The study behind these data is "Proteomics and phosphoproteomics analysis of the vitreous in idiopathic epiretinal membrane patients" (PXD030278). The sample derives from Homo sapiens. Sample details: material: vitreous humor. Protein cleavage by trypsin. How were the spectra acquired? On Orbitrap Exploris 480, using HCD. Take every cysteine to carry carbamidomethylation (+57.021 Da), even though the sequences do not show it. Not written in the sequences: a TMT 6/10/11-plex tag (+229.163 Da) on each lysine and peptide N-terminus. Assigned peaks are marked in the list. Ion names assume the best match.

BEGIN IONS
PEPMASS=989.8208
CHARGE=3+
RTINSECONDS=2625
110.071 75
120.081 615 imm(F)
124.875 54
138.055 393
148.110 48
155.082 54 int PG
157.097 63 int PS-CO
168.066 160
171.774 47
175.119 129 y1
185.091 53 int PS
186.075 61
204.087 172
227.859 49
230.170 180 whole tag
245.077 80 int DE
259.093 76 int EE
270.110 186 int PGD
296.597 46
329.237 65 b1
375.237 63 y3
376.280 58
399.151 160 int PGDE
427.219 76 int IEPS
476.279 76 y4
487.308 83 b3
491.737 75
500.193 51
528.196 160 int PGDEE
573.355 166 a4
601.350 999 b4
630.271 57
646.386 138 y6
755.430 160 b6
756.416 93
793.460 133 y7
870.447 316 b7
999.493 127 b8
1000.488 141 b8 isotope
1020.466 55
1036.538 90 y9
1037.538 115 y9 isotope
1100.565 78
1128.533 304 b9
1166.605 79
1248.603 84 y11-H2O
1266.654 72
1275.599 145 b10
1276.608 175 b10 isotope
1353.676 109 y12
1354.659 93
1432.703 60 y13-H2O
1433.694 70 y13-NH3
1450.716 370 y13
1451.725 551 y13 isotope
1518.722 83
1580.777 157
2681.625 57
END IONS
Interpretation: VTGNPGDEEFIEPSTENEFGLTSLR (very strong)
Modified residues: only the fixed ones
Molecular formula: C126[13C]4H200N31[15N]O47
Calculated monoisotopic mass: 2966.4348 Da
Bond coverage: 16 of 24
Taxon: Homo sapiens